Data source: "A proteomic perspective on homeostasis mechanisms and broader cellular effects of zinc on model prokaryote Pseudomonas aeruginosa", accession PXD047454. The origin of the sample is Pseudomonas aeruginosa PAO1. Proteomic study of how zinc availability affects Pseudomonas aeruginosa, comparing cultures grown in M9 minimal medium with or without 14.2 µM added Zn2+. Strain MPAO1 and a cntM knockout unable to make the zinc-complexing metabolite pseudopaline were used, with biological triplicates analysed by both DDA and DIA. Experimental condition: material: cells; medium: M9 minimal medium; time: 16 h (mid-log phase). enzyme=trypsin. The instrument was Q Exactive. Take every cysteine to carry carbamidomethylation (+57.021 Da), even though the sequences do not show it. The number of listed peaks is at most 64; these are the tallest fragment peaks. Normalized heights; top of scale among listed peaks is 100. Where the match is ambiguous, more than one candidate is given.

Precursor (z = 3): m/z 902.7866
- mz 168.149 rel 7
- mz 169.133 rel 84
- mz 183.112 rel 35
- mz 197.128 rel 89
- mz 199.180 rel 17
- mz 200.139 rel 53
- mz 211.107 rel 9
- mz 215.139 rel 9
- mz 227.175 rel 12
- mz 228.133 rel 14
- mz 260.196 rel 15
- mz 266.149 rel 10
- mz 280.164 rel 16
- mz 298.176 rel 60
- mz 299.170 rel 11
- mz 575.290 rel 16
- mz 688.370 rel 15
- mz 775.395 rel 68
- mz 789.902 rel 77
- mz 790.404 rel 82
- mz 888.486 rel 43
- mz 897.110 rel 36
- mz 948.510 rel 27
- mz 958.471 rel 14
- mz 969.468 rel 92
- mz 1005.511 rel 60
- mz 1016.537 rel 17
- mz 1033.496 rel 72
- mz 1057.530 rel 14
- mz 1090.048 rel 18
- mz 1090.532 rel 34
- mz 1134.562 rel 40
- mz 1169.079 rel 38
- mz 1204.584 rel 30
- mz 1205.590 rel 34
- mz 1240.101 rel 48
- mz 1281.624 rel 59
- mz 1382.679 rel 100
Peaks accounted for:
575.29  y5
688.37  y6 +I
775.40  y7 +S
888.49  y8 +L
1016.54  y9 +Q
969.47  y18 2+
1033.50  y20 2+ +GA
1090.05  y21 2+ +L
1169.08  y23 2+ +GT
1204.58  y24 2+ +A
1240.10  y25 2+ +A
228.13  b2 +QV
299.17  b3 +A
211.11  b2-NH3
200.14  a2
897.11  precursor-NH3 3+
266.15  internal APP
Call: QVAAGTLGAPPAPSDTSFQLSINTQGR with a sodium ion in place of a proton (+21.982 Da); the site is not settled - low
Neutral mass: 2705.338 Da